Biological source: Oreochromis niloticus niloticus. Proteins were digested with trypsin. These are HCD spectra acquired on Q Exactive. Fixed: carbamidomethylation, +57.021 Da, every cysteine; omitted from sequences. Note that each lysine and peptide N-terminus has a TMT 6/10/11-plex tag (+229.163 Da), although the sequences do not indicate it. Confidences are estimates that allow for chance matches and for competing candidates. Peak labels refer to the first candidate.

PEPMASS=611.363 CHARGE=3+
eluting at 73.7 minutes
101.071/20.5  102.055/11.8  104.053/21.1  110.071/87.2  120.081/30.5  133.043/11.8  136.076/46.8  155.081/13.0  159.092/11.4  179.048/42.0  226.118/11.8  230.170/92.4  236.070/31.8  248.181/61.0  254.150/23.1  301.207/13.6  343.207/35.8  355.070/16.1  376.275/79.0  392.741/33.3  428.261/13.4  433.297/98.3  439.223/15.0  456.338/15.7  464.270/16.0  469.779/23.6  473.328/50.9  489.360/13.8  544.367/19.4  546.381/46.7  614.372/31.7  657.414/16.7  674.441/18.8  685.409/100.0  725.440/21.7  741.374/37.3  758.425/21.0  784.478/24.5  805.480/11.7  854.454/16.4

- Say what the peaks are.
  376.28 y1 +K | 433.30 y2 +G | 546.38 y3 +L | 674.44 y4 +Q | 805.48 y5 +M | 614.37 b4 | 685.41 b5 +A | 784.48 b6 +V | 657.41 y4-17 | 101.07 Imm-Q | 104.05 Imm-M | 230.17 cleaved tag

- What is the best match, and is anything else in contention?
  SSPLAVATAMQLGK 99%

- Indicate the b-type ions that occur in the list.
  b4, b5 and b6.